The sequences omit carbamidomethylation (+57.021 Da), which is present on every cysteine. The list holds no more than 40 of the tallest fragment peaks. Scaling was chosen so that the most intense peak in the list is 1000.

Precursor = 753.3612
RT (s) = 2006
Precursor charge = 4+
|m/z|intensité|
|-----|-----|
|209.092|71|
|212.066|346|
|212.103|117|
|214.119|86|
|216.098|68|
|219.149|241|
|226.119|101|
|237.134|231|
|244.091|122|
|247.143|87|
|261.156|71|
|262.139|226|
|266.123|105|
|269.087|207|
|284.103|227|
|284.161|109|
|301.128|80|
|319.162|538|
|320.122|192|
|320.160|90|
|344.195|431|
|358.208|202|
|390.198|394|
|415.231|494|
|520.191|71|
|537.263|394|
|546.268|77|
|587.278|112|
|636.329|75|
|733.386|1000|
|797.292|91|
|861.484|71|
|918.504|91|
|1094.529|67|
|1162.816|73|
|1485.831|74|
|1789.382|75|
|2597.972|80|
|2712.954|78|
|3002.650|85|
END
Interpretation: PVFGDNGSGMHVHQSIWNEGKPVFAGDK, 0.90
Modified residues: none
Chemical formula: C134H196N38O40S
Share of listed intensity explained: 67%
Cleavages seen: 9 of 27
Protein match: Glutamine synthetase (glnA, A0A9W6GT21)
Measured neutral mass: 3009.416 Da
Marked peaks: y2 = 262.139, y3 = 319.162, y4 = 390.198, y5 = 537.263, y6 = 636.329, y7 = 733.386, y8 = 861.484, y9 = 918.504, b3 = 344.195, QS internal = 216.098, VF-CO internal = 219.149, HV internal = 237.134, NE internal = 244.091, VF internal = 247.143, HQ internal = 266.123, WN internal = 301.128, FGD internal = 320.122, PVFA internal = 415.231, PVFAGD internal = 587.278

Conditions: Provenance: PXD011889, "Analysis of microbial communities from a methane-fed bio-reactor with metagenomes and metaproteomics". For digestion, trypsin was used. The fragmentation method was HCD, and the measurements were made on Q Exactive Plus.